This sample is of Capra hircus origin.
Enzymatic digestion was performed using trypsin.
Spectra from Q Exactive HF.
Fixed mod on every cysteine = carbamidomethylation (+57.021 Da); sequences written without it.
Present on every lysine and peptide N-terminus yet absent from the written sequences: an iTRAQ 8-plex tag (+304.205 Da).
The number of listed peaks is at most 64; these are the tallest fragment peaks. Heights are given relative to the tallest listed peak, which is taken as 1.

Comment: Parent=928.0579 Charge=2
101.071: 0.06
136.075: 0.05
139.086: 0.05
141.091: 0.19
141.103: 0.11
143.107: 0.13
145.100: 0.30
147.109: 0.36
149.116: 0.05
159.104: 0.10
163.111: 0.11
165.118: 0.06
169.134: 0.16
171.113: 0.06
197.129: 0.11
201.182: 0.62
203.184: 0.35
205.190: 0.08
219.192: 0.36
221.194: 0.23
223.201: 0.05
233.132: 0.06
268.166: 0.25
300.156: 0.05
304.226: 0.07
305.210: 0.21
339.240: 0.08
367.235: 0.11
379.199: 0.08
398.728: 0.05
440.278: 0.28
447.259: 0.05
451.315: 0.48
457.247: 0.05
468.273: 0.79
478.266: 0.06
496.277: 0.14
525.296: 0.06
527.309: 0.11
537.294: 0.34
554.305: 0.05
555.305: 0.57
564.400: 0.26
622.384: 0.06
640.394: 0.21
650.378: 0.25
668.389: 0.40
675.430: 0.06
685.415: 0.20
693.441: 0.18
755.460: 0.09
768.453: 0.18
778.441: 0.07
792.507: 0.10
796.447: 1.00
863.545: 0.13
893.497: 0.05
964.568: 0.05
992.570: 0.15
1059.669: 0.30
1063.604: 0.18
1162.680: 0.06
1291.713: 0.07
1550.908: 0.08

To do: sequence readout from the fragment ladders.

Charge 2+ and m/z 928.0579 put the neutral mass of the precursor at 1854.101 Da.

Stepping through the y ions from the C-terminus, beginning from water plus a proton (19.018):
y1 451.315: +432.297 = K(+304.21)
y2 564.400: +113.085 = L/I
y3 693.441: +129.041 = E
y4 792.507: +99.066 = V
y5 863.545: +71.038 = A
y7 1059.669: +196.124 = a gap that could be P + V
Taking the last y ion from MH+ leaves 795.44 = residues not identified by this step

b series from the N-terminal end, starting value H+ (1.007):
b1 468.273: +467.266 = Y with the terminal +304.21
b2 555.305: +87.032 = S
b3 668.389: +113.084 = L/I
b4 796.447: +128.058 = Q
b5 893.497: +97.050 = P
b6 992.570: +99.073 = V
b7 1063.604: +71.034 = A
b8 1162.680: +99.076 = V
b9 1291.713: +129.033 = E
Last b ion to whole peptide (MH+, less water): 545.38 = a gap that could be K(+304.21) + L/I

Peptide match YSLQPVAVELK; calc. mass 1854.108 Da. The masses do not tell L from I, so that choice is not read from the ladders.

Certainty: 0.99
Assigned peaks:
101.07  imm. Q
136.08  imm. Y
169.13  internal PV-CO
171.11  internal VA
197.13  internal PV
268.17  internal PVA
300.16  internal AVE
305.21  cleaved tag
367.24  internal PVAV
440.28  a1
451.32  y1
468.27  b1
496.28  internal PVAVE
527.31  a2
537.29  b2-H2O
555.31  b2
564.40  y2
640.39  a3
650.38  b3-H2O
668.39  b3
675.43  y3-H2O
685.42  y10-H2O++
693.44  y3
768.45  a4
778.44  b4-H2O
792.51  y4
796.45  b4
863.55  y5
893.50  b5
964.57  a6
992.57  b6
1059.67  y7
1063.60  b7
1162.68  b8
1291.71  b9